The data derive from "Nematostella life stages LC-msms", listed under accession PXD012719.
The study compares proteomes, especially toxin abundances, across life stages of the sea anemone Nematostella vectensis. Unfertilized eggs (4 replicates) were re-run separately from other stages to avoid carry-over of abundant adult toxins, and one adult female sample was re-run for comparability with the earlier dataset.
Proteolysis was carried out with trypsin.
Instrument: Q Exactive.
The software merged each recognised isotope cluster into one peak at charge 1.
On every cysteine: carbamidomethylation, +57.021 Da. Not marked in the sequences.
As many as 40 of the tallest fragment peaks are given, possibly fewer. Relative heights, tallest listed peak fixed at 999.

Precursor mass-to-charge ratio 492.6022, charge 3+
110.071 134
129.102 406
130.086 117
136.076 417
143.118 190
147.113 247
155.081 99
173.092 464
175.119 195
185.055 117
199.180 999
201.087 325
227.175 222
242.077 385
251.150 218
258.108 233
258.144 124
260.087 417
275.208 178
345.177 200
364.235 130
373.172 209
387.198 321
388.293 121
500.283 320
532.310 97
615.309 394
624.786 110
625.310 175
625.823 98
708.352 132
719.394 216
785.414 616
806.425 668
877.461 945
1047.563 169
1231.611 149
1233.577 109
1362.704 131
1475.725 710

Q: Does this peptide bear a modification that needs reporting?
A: No.

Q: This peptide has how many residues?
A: Length: 14 residues.

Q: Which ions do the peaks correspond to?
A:
199.180 a2
877.461 y8
806.425 y7
260.087 internal DSG
129.102 y1-H2O
242.077 internal DSG-H2O
147.113 y1
227.175 b2
719.394 y6
373.172 internal LDSG
275.208 y2
625.310 y12++
1047.563 y10
1231.611 y12-H2O
1362.704 y13
258.144 internal SGL
388.293 y3
130.086 y1-NH3

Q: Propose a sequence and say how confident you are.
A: LLDSGLASTDDIKK 0.99

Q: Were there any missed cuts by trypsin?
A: Yes: after K13 (1 in all).

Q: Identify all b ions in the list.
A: b2.

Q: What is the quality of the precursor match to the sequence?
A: Using the theoretical m/z of 492.6032, one obtains an error of -2.1 ppm.

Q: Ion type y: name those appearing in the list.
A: y1, y2, y3, y6, y7, y8, y10, y12 and y13.